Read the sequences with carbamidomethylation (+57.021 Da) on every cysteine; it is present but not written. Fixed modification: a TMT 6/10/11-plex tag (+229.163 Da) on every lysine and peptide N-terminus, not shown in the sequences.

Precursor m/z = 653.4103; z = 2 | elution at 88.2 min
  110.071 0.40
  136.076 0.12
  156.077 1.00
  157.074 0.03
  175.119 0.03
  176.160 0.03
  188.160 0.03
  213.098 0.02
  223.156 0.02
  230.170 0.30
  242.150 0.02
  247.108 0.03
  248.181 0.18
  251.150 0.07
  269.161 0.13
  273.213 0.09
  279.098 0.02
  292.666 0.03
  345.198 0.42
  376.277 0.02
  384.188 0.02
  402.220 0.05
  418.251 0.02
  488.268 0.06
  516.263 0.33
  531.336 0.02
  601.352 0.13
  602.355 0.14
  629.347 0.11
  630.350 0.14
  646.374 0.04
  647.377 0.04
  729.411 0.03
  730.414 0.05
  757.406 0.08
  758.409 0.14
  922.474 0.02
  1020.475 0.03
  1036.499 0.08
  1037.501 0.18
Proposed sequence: TSLIAASGK, 90%
Mods: only the fixed ones; Chemical formula: C52[13C]8H106N12[15N]2O17; Calculated mass: 1304.8069 Da; Intensity explained: 8%; Cleavages seen: 3 of 8; Neutral mass: 1304.806 Da
Assignments: tag ion 230.170, y1 376.277, b2 418.251, b3 531.336

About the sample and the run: Sample origin: Sus scrofa domesticus. Recorded for this sample: material: lung tissue; tmt mix: control and hydrogen sulfide inhalation lung samples; fraction: fraction 4. The digest was prepared with trypsin. The mass spectrometer used was Orbitrap Fusion Lumos, with HCD as the fragmentation method.